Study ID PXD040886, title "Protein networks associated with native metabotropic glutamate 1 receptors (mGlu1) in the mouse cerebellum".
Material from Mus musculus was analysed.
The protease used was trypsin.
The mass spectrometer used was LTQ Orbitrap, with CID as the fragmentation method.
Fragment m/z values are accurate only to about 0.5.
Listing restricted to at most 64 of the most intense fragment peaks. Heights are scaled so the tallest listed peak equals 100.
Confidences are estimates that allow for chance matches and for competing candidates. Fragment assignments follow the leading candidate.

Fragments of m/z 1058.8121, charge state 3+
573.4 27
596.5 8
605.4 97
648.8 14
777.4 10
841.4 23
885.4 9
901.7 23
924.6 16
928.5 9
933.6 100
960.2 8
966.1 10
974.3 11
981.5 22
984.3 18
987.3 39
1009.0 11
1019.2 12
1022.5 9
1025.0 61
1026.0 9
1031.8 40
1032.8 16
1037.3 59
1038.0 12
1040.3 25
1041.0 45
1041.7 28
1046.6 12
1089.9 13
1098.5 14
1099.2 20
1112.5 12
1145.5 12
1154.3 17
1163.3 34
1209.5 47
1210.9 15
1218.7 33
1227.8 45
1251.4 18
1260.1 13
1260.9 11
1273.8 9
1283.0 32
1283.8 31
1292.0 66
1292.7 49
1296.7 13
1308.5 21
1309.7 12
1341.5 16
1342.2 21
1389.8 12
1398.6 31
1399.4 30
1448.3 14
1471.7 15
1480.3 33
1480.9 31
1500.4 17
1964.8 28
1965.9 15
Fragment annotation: 841.4 (y7) | 928.5 (y8 +S) | 1112.5 (y10 +PS) | 1209.5 (y11 +P) | 605.4 (y11++) | 1296.7 (y12 +S) | 648.8 (y12++) | 885.4 (y16++) | 933.6 (y17++ +P) | 984.3 (y18++ +T) | 1041.0 (y19++ +N) | 1098.5 (y20++ +D) | 1163.3 (y21++ +E) | 1227.8 (y22++ +E) | 1292.0 (y23++ +E) | 1341.5 (y24++ +V) | 1480.9 (y26++ +YN(+0.98)) | 1031.8 (b18++) | 924.6 (y17-H2O++) | 1154.3 (y21-H2O++) | 1471.7 (y26-H2O++)
Possible peptides:
#1 TLYN(+0.98)VEEEDNTPSTHFSPPSSPSM(+15.99)VVHR 0.35
#2 TLYNVEEEDN(+0.98)TPSTHFSPPSSPSM(+15.99)VVHR 0.25
#3 TLYNVEEEDNTPSTHFSPPSSPSM(+15.99)VVHR with an M+1 precursor 0.15
#4 another sequence or form 0.25